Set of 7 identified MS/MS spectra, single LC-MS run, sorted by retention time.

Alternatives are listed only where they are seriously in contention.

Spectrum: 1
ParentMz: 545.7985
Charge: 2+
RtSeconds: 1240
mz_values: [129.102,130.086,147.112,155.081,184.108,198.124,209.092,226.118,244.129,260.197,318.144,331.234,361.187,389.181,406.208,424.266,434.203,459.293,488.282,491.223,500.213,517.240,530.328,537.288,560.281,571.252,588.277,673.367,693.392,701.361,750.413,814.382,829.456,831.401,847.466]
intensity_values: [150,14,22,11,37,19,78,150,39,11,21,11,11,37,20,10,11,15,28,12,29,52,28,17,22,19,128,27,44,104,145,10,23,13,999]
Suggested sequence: DKPGYAQAIK
Match probability: 0.99
Could also be: none in contention
Monoisotopic mass: 1089.5819 Da
Intensity explained: 82%
Cleavages seen: 9 of 9
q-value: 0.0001
Fragment matches: 129.102 y1-18; 130.086 y1-17; 147.112 y1; 155.081 int(PG); 226.118 b2-18; 244.129 b2; 260.197 y2; 318.144 int(PGY); 331.234 y3; 389.181 int(PGYA); 434.203 int(YAQA); 459.293 y4; 488.282 y9(2+); 517.240 int(PGYAQ); 530.328 y5; 537.288 prec-17(2+); 588.277 int(PGYAQA); 693.392 y6; 750.413 y7; 831.401 b8; 847.466 y8

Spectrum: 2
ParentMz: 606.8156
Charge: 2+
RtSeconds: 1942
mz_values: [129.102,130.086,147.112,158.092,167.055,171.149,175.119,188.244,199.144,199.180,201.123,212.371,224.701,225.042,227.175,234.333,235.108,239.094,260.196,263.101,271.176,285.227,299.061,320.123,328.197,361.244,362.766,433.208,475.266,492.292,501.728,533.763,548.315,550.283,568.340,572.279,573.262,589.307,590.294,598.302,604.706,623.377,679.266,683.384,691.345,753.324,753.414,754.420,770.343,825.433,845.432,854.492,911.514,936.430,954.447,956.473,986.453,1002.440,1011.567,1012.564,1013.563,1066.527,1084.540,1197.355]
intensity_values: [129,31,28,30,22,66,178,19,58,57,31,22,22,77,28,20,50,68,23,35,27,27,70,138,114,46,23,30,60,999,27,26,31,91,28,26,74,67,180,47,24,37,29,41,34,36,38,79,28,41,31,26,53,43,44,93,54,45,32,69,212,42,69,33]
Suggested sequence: KQMSDYVTIK
Match probability: 0.90
Could also be: none in contention
Monoisotopic mass: 1211.6220 Da
Intensity explained: 15%
Cleavages seen: 8 of 9
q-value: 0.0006
Fragment matches: 129.102 y1-18; 130.086 y1-17; 147.112 y1; 260.196 y2; 361.244 y3; 533.763 b9(2+); 598.302 prec-17(2+); 623.377 y5; 753.324 b6; 825.433 y7; 956.473 y8; 1066.527 b9; 1084.540 y9

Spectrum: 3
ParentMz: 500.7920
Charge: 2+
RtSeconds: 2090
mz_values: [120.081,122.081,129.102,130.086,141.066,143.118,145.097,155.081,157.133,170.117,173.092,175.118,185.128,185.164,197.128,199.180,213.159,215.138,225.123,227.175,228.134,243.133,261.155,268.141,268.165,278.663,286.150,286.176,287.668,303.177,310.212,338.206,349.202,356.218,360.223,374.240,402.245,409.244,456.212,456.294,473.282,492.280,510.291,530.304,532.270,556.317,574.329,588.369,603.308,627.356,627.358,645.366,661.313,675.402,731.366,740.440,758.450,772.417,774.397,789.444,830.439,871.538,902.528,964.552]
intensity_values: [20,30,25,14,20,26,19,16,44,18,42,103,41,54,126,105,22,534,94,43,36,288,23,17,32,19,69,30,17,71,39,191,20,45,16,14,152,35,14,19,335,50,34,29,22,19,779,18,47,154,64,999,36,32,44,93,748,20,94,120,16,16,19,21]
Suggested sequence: ELLATAVQR
Match probability: 0.99
Could also be: none in contention
Monoisotopic mass: 999.5713 Da
Intensity explained: 81%
Cleavages seen: 8 of 8
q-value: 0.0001
Fragment matches: 145.097 int(AT-28); 155.081 int(AT-18); 157.133 int(LA-28); 173.092 int(AT); 175.118 y1; 185.128 int(LA); 199.180 int(LL-28); 215.138 a2; 225.123 b2-18; 227.175 int(LL); 228.134 int(VQ); 243.133 b2; 268.165 int(LAT-18); 278.663 y5-18(2+); 286.150 y2-17; 286.176 int(LAT); 287.668 y5(2+); 303.177 y2; 338.206 b3-18; 356.218 b3; 402.245 y3; 409.244 b4-18; 473.282 y4; 492.280 prec-17(2+); 510.291 b5-18; 556.317 y5-18; 574.329 y5; 627.358 y6-18; 645.366 y6; 740.440 y7-18; 758.450 y7; 871.538 y8

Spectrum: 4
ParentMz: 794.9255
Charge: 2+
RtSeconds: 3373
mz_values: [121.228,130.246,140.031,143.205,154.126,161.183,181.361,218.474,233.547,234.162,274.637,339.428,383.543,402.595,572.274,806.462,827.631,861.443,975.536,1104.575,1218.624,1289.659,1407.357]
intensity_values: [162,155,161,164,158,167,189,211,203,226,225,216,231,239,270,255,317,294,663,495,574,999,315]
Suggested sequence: SLVANETISDLGLEK
Match probability: 0.90
Could also be: none in contention
Monoisotopic mass: 1587.8356 Da
Intensity explained: 40%
Cleavages seen: 4 of 14
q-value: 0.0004
Fragment matches: 975.536 y9; 1104.575 y10; 1218.624 y11; 1289.659 y12

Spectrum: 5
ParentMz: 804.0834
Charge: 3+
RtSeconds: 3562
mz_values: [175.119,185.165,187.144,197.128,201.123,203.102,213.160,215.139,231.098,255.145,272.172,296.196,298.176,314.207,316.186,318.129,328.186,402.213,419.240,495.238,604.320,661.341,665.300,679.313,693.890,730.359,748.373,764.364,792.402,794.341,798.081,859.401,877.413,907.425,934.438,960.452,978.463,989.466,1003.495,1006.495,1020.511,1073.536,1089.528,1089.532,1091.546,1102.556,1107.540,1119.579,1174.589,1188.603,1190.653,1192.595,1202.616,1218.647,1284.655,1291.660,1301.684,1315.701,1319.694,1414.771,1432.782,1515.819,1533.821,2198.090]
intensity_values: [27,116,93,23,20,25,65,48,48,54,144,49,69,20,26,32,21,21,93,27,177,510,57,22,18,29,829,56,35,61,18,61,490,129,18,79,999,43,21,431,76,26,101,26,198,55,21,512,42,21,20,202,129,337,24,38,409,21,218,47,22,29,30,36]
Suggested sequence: VLDNGQHLELVTITESGGQFPR
Match probability: 0.99
Could also be: none in contention
Monoisotopic mass: 2409.2288 Da
Intensity explained: 90%
Cleavages seen: 15 of 21
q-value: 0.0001
Fragment matches: 175.119 y1; 185.165 a2; 187.144 int(TI-28); 197.128 int(TI-18); 201.123 int(VT); 203.102 int(TE-28); 213.160 b2; 215.139 int(TI); 231.098 int(TE); 255.145 y2-17; 272.172 y2; 296.196 int(LVT-18); 298.176 int(TIT-18); 314.207 int(LVT); 316.186 int(TIT); 318.129 int(TES); 328.186 b3; 402.213 y3-17; 419.240 y3; 495.238 b9-17(2+); 604.320 y5; 661.341 y6; 730.359 y7-18; 748.373 y7; 764.364 b7; 798.081 prec-18(3+); 859.401 y8-18; 877.413 y8; 960.452 y9-18; 978.463 y9; 989.466 b9-17; 1006.495 b9; 1073.536 y10-18; 1091.546 y10; 1102.556 b10-17; 1119.579 b10; 1174.589 y11-18; 1190.653 a11; 1192.595 y11; 1218.647 b11; 1291.660 y12; 1301.684 b12-18; 1319.694 b12; 1414.771 b13-18; 1432.782 b13; 1515.819 b14-18; 1533.821 b14; 2198.090 y20

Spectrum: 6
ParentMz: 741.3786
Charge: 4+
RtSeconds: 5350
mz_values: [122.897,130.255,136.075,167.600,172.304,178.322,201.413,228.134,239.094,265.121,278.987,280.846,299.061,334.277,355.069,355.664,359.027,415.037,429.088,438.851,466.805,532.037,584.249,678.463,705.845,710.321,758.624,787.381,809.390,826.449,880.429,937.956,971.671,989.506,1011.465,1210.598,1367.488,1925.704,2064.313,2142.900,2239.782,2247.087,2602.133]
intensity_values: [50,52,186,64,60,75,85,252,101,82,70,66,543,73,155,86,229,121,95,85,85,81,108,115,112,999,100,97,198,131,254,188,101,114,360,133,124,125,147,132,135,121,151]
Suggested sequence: VQIWIADYVLSTYGTGAIMAVPAHDDR
Match probability: 0.90
Could also be: none in contention
Monoisotopic mass: 2961.4695 Da
Intensity explained: 45%
Cleavages seen: 10 of 26
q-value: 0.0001
Fragment matches: 136.075 Imm-Y; 228.134 b2; 355.664 y6(2+); 705.845 y14(2+); 710.321 y6; 787.381 y15(2+); 809.390 y7; 826.449 b7; 880.429 y8; 937.956 y18(2+); 989.506 b8; 1011.465 y9

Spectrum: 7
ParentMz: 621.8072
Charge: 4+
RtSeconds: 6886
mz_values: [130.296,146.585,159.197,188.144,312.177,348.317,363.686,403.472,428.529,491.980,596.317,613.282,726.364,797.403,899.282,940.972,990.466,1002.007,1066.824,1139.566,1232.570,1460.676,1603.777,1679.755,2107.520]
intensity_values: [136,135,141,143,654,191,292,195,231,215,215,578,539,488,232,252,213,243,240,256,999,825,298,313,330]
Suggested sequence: HTAPHVTLMDEIDVQALWDHR
Match probability: 0.90
Could also be: none in contention
Monoisotopic mass: 2483.2016 Da
Intensity explained: 52%
Cleavages seen: 6 of 20
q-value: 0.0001
Fragment matches: 312.177 y2; 363.686 y5(2+); 613.282 y4; 726.364 y5; 797.403 y6; 1232.570 b11; 1460.676 b13

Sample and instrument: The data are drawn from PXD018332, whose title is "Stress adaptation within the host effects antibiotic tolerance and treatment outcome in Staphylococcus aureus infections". The specimen is from Staphylococcus aureus. Insoluble protein fraction digested with trypsin by microwave-assisted digestion (60°C, 30 min), dried, dissolved in 0.1% formic acid; nanoAcquity UPLC coupled to Q Exactive, HCD fragmentation. Sample conditions: extract: insoluble protein fraction, trypsin digest. Digestion: trypsin. Measurements were performed with Q Exactive as the instrument.